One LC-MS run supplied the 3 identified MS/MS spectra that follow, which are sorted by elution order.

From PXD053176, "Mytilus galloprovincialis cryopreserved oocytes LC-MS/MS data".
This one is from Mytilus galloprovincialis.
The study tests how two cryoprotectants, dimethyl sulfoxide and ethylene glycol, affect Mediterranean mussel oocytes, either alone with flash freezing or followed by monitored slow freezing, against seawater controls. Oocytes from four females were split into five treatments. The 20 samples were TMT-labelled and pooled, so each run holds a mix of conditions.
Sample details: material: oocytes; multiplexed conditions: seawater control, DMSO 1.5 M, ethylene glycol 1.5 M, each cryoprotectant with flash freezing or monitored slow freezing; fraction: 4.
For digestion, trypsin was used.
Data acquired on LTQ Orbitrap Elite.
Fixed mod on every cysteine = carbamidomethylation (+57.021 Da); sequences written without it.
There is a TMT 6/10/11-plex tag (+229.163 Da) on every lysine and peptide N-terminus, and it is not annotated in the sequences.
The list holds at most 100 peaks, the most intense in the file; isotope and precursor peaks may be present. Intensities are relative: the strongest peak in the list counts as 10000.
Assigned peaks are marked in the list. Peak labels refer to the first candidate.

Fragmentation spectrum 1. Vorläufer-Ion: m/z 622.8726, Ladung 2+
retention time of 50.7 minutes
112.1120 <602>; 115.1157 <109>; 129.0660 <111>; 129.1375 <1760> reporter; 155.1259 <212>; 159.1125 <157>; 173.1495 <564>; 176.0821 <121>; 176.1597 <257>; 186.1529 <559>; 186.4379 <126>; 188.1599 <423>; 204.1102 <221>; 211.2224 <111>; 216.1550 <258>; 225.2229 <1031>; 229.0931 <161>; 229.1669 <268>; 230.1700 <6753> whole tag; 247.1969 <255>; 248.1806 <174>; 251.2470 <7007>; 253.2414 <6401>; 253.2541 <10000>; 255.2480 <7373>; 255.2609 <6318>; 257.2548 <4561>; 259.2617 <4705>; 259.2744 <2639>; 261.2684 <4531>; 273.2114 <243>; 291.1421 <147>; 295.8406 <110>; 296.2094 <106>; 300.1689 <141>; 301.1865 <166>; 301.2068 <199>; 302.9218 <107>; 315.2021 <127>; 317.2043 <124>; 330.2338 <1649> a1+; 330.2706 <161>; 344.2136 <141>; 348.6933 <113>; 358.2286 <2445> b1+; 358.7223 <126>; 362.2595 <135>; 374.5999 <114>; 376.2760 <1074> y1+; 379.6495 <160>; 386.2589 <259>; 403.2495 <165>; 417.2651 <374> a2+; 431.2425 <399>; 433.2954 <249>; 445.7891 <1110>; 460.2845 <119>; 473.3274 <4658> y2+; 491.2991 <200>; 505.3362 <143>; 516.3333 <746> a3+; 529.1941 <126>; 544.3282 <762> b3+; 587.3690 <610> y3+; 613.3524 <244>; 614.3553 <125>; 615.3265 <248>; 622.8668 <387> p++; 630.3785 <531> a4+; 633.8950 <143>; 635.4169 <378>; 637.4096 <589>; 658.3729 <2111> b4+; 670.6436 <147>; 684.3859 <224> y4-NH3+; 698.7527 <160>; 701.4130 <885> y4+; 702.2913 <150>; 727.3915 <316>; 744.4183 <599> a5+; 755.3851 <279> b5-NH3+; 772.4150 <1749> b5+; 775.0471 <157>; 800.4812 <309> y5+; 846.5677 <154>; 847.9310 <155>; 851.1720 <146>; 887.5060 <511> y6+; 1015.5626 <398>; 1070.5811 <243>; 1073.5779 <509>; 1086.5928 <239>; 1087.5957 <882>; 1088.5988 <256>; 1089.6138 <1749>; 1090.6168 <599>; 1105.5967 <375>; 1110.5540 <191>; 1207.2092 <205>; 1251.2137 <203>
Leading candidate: QSVNNPK, probability 0.99
Error: +1.3 ppm
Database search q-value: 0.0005
Protein's organism: Mytilus galloprovincialis
Order not shown by the fragments: none

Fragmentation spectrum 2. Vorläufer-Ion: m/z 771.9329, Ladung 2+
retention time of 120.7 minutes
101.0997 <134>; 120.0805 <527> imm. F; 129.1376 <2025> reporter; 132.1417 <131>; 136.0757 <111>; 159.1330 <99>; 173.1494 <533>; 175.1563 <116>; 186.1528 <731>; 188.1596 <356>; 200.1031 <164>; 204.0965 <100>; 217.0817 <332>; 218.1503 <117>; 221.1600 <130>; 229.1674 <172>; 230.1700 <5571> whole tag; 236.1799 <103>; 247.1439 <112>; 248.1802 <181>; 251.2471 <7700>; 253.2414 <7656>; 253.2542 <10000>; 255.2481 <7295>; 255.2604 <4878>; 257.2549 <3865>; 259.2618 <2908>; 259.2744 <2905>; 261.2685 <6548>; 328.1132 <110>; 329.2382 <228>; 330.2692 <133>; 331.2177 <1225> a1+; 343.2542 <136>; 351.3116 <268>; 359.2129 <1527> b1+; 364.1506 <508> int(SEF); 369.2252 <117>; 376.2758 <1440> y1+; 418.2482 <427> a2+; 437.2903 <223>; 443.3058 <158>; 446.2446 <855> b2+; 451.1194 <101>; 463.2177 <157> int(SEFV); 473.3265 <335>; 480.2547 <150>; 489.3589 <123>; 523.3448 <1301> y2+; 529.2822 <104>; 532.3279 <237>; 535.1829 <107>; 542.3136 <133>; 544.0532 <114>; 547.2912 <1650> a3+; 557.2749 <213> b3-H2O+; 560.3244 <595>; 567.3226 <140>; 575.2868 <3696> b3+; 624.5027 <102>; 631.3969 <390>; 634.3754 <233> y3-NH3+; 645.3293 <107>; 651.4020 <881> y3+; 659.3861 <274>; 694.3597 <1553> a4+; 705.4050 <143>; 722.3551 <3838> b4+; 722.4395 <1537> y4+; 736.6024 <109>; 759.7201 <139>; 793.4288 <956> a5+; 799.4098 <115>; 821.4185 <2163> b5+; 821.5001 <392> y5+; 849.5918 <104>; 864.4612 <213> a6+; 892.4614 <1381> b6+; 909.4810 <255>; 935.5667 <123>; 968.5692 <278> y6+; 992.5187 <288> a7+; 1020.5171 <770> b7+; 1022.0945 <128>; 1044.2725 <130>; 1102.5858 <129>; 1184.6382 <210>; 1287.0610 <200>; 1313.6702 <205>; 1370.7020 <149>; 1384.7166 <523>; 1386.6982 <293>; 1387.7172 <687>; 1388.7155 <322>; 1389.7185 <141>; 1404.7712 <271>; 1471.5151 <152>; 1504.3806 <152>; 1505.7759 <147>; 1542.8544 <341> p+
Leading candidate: ESEFVAQFK, probability 0.99
Error: +1.1 ppm
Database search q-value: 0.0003
Protein's organism: Mytilus galloprovincialis
Order not shown by the fragments: none

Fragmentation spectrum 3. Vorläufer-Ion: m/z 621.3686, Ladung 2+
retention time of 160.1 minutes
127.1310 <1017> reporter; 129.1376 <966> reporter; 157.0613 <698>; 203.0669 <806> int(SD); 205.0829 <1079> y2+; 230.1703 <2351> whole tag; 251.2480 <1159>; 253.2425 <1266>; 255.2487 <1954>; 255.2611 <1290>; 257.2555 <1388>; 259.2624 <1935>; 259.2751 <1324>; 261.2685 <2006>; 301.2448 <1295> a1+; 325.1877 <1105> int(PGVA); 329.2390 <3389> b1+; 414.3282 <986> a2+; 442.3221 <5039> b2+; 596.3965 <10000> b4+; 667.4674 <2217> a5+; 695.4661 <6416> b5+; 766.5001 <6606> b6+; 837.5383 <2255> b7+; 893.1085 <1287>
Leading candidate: VLPGVAALSDA, probability 0.99
Error: -0.3 ppm
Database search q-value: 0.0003
Protein's organism: Mytilus galloprovincialis
Order not shown by the fragments: P3-G4, L8-S9, D10-A11